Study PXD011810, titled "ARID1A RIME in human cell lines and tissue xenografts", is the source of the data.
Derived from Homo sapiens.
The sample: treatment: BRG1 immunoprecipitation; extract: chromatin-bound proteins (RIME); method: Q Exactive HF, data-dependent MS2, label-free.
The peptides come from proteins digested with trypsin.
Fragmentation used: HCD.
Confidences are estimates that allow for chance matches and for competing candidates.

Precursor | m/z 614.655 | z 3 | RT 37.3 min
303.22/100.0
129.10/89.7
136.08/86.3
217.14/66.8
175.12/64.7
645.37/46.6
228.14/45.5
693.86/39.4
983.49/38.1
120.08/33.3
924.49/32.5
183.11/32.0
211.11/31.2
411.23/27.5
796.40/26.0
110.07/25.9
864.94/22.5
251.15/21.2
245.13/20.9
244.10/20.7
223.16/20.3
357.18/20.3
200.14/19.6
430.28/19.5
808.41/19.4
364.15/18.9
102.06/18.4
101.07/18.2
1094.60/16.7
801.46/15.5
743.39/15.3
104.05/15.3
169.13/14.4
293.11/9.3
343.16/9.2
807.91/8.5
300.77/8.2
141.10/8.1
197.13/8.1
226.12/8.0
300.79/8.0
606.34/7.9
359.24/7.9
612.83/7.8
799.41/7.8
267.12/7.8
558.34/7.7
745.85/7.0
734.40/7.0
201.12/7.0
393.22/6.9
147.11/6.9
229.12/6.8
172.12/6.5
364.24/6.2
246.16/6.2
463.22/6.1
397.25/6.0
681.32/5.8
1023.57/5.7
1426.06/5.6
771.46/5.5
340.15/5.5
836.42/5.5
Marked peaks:
102.06 E immonium
136.08 Y immonium
175.12 y1+
200.14 a2+
201.12 int(EV-CO)
211.11 b2-NH3+
228.14 b2+
229.12 int(EV)
244.10 int(NE)
293.11 int(YE)
303.22 y2+
340.15 b3-NH3+
343.16 int(NEV)
357.18 b3+
364.15 int(YEA)
463.22 int(VYEA)
693.86 y11++
743.39 y12++
796.40 y6+
799.41 y13-NH3++
807.91 y13++
864.94 y14++
924.49 y7+
1023.57 y8+
1094.60 y9+
Best hit: LNEVYEAVKNYTDKR - 99%
Modifications: none
Formula: C81H128N22O27
Share of listed intensity explained: 49%
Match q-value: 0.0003
Species: Homo sapiens
Precursor neutral mass: 1840.943 Da
Order taken from the database: Y5-E6, N10-D13